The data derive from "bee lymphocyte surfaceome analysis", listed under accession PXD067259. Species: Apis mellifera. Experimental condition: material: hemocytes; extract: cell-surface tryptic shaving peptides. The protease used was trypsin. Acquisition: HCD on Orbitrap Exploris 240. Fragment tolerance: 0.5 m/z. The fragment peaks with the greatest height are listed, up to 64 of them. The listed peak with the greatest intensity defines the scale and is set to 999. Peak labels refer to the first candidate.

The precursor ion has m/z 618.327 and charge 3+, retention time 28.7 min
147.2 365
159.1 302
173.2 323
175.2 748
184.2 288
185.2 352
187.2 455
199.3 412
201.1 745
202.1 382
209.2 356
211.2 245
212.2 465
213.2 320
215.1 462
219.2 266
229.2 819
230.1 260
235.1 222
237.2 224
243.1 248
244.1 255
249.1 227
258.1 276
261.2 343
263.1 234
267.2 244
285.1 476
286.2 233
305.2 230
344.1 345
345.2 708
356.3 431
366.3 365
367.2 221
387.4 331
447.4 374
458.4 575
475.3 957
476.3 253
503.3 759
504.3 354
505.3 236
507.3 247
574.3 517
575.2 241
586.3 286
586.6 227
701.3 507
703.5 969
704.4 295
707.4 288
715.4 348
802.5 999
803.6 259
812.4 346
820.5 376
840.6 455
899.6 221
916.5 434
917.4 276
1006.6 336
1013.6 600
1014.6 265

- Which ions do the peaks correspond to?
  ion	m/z
y1	175.2
y3	345.2
y4	458.4
y5	586.6
y6	715.4
y7	802.5
y8	916.5
y9	1013.6
y9++	507.3
b4	475.3
b6	703.5
b4 13C	476.3
b6 13C	704.4
y7 13C	803.6
y8 13C	917.4
y9 13C	1014.6

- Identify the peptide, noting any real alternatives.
    [-17.0265]-QLLHVEHPNSEQIVAR [0.99]

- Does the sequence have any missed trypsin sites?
  No.

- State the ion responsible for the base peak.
  The ion observed at m/z 802.5 is y7. It represents the last 7 residues (SEQIVAR), charge 1+.